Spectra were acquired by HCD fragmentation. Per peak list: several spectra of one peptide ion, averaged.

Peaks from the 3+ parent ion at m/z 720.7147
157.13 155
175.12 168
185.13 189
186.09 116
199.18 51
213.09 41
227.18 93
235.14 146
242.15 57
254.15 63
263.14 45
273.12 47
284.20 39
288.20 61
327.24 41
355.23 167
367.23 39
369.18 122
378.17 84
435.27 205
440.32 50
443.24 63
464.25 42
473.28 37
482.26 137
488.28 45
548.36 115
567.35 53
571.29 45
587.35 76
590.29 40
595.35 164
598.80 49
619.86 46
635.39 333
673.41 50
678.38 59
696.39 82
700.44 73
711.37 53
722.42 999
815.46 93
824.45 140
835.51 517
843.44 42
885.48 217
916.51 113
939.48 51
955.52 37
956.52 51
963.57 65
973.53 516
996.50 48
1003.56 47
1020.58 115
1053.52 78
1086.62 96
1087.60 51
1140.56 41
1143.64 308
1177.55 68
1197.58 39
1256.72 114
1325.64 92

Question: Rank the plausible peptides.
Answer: LPGVDITQN(deam)GGSGQLSSIFIR
Confidence: 99%

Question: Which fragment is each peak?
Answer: 175.12 y(1), 186.09 int GQ, 242.15 int QL, 254.15 int PGV, 273.12 int SGQ, 288.20 y(2), 367.23 b(4), 369.18 int PGVD, 435.27 y(3), 464.25 b(5)-H2O, 473.28 y(8)-H2O^2+, 482.26 b(5), 548.36 y(4), 567.35 a(6), 595.35 b(6), 635.39 y(5), 678.38 b(7)-H2O, 696.39 b(7), 722.42 y(6), 824.45 b(8), 835.51 y(7), 939.48 b(9), 996.50 b(10), 1003.56 y(9)-NH3, 1020.58 y(9), 1053.52 b(11), 1140.56 b(12), 1197.58 b(13), 1325.64 b(14)

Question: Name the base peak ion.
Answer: m/z 722.42 represents y(6), namely the last 6 residues (SSIFIR), charge 1+.

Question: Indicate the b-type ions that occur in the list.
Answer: b4, b5, b6, b7, b8, b9, b10, b11, b12, b13 and b14.